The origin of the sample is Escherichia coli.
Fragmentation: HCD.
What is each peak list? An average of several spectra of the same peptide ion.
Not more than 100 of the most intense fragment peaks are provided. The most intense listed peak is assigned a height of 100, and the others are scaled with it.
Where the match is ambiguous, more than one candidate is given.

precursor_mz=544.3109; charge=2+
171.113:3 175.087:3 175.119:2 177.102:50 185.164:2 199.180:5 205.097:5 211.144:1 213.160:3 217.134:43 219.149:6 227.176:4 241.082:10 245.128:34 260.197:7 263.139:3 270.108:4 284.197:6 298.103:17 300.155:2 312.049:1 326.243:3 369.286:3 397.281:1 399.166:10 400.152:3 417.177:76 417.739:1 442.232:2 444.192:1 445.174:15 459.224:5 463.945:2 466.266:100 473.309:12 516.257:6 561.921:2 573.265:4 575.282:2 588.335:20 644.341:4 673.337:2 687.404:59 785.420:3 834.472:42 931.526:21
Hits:
1. GVPFVDGGVIK (confidence 99%)
PTMs: none | Molecular formula: C51H82N12O14 | Cleavages seen: 6 of 10 | Protein match: Large ribosomal subunit protein bL21 (rplU, P0AG48) | Position in protein: 50-60 | Order not shown by the fragments: G1-V2, G7-V9, I10-K11
Interpreted peaks:
internal VI-CO: 185.16
internal VI: 213.16
internal PF-CO: 217.13
internal PF: 245.13
y(2): 260.20
y(8)^2: 417.74
internal PFVD: 459.22
y(9)^2: 466.27
y(5): 473.31
internal PFVDGG: 573.27
y(6): 588.34
y(7): 687.40
y(8): 834.47
y(9): 931.53